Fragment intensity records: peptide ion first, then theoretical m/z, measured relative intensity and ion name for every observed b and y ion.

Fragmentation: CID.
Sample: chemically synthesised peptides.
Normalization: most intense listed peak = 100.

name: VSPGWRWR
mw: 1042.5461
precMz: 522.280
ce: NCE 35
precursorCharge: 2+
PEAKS
175.12 [5] = y1
187.11 [3] = b2
284.16 [1] = b3
341.18 [4] = b4
342.18 [1] = b6++
352.19 [3] = y4++
361.20 [9] = y2
380.70 [1] = y5++
429.23 [100] = y6++
435.22 [2] = b7++
472.75 [28] = y7++
517.30 [1] = y3
527.26 [1] = b5
683.36 [7] = b6
703.38 [2] = y4
760.40 [2] = y5
857.45 [6] = y6
869.44 [8] = b7
944.48 [1] = y7
//

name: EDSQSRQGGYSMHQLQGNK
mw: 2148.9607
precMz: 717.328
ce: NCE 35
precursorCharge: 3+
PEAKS
245.08 [21] = b2
261.16 [13] = y2
280.16 [1] = y5++
318.18 [21] = y3
332.11 [3] = b3
344.19 [7] = y6++
352.15 [9] = b6++
412.72 [50] = y7++
416.18 [11] = b7++
446.24 [50] = y4
460.17 [10] = b4
473.20 [13] = b9++
478.24 [14] = y8++
521.76 [38] = y9++
547.20 [35] = b5
554.74 [9] = b10++
559.32 [49] = y5
598.25 [5] = b11++
603.29 [21] = y10++
631.80 [30] = y11++
660.31 [45] = y12++
663.77 [36] = b12++
687.38 [85] = y6
703.30 [35] = b6
724.34 [10] = y13++
732.30 [53] = b13++
796.33 [50] = b14++
802.39 [10] = y14++
824.44 [62] = y7
831.36 [13] = b7
852.87 [39] = b15++
888.38 [16] = b8
909.94 [12] = y16++
916.90 [100] = b16++
945.40 [64] = b9
945.41 [64] = b17++
955.48 [33] = y8
1002.43 [75] = b18++
1042.51 [23] = y9
1108.47 [18] = b10
1195.50 [16] = b11
1205.57 [1] = y10
1262.59 [3] = y11
1326.54 [27] = b12
1447.67 [2] = y13
1463.60 [7] = b13
//

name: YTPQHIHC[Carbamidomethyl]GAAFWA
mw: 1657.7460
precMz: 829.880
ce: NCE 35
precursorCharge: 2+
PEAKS
265.12 [1] = b2
276.13 [4] = y2
423.20 [3] = y3
439.22 [1] = b7++
460.20 [1] = y8++
490.23 [1] = b4
494.24 [2] = y4
519.23 [1] = b8++
565.28 [1] = y5
583.26 [2] = b10++
585.27 [1] = y10++
618.78 [16] = b11++
622.30 [1] = y6
627.29 [2] = b5
649.30 [1] = y11++
692.32 [62] = b12++
697.82 [90] = y12++
740.37 [9] = b6
748.35 [4] = y13++
782.33 [8] = y7
785.36 [100] = b13++
877.43 [8] = b7
919.39 [12] = y8
1032.47 [5] = y9
1037.46 [3] = b8
1094.48 [2] = b9
1165.52 [9] = b10
1169.53 [7] = y10
1236.56 [15] = b11
1297.59 [1] = y11
1383.63 [11] = b12
1394.64 [6] = y12
//

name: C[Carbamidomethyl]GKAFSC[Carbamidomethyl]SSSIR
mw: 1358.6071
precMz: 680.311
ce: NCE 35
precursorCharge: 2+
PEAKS
218.06 [4] = b2
288.20 [1] = y2
326.15 [1] = b6++
346.15 [15] = b3
355.17 [5] = y6++
375.24 [4] = y3
398.68 [1] = y7++
406.16 [2] = b7++
417.19 [26] = b4
449.68 [1] = b8++
462.27 [7] = y4
472.22 [1] = y8++
493.20 [2] = b9++
507.74 [1] = y9++
536.71 [5] = b10++
549.30 [13] = y5
564.26 [31] = b5
571.78 [59] = y10++
593.26 [1] = b11++
600.30 [12] = y11++
651.29 [12] = b6
709.33 [22] = y6
796.36 [82] = y7
811.32 [3] = b7
898.35 [3] = b8
943.43 [99] = y8
985.39 [3] = b9
1014.47 [100] = y9
1072.42 [2] = b10
1142.56 [4] = y10
1185.50 [6] = b11
1199.58 [1] = y11
//

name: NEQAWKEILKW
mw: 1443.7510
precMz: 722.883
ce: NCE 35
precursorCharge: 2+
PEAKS
205.10 [1] = y1
244.09 [6] = b2
333.19 [28] = y2
372.15 [19] = b3
379.19 [1] = b6++
443.19 [19] = b4
446.28 [13] = y3
500.25 [4] = b8++
537.31 [2] = y8++
556.79 [4] = b9++
559.36 [8] = y4
601.34 [36] = y9++
620.84 [14] = b10++
629.27 [25] = b5
665.86 [10] = y10++
688.40 [15] = y5
757.36 [5] = b6
816.50 [19] = y6
886.41 [18] = b7
999.49 [44] = b8
1002.58 [26] = y7
1073.61 [18] = y8
1112.57 [100] = b9
1201.67 [7] = y9
1240.67 [9] = b10
1330.72 [1] = y10
//